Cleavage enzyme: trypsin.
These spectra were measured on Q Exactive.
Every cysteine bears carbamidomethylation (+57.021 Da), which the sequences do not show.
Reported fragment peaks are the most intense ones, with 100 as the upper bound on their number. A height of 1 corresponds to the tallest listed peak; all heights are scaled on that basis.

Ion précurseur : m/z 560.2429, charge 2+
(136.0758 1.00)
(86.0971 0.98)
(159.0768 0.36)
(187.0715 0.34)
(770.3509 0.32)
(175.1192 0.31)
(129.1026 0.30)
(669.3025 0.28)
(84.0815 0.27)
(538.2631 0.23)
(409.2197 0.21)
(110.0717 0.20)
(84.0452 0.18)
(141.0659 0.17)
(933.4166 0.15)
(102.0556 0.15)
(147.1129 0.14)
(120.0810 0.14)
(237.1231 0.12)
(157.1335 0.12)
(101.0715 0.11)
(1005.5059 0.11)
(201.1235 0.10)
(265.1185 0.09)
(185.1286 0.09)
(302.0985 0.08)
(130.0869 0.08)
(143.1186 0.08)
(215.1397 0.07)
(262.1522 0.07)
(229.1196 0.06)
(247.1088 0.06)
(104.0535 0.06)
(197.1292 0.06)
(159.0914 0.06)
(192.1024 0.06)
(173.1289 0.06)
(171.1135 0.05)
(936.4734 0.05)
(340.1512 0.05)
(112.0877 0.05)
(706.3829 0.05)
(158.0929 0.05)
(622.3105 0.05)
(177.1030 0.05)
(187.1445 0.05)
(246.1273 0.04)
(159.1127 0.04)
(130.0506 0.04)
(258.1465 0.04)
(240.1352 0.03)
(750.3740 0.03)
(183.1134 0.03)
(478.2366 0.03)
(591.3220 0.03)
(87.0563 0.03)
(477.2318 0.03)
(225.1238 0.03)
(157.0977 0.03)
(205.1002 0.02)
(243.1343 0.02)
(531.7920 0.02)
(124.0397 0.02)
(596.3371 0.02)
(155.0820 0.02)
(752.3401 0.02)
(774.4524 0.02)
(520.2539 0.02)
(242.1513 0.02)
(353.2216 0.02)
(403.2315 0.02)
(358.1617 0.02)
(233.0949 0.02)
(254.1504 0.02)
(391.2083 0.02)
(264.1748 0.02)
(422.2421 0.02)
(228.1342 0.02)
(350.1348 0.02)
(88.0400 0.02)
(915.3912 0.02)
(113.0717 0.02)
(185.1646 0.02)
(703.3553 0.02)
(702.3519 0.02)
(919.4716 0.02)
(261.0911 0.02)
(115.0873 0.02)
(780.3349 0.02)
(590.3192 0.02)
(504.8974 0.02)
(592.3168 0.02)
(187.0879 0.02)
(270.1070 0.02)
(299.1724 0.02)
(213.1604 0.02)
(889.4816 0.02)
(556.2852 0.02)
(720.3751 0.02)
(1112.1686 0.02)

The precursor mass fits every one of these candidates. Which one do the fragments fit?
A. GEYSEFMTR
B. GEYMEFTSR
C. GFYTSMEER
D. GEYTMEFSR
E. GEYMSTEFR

(D)
Matched b and y ions: 5 for A, 6 for B, 3 for C, 9 for D and 5 for E.

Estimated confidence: 0.99
Fragment annotation: [(175.1192, "y1"), (262.1522, "y2"), (409.2197, "y3"), (538.2631, "y4"), (669.3025, "y5"), (770.3509, "y6"), (933.4166, "y7"), (187.0715, "b2"), (350.1348, "b3"), (158.0929, "y1-NH3"), (391.2083, "y3-H2O"), (520.2539, "y4-H2O"), (752.3401, "y6-H2O"), (159.0768, "a2"), (205.1002, "TM-CO internal"), (233.0949, "TM internal"), (237.1231, "YT-CO internal"), (247.1088, "YT-H2O internal"), (261.0911, "ME internal"), (265.1185, "YT internal"), (84.0452, "E-H2O immonium"), (102.0556, "E immonium"), (104.0535, "M immonium"), (112.0877, "R-NH3 immonium"), (120.0810, "F immonium"), (136.0758, "Y immonium")]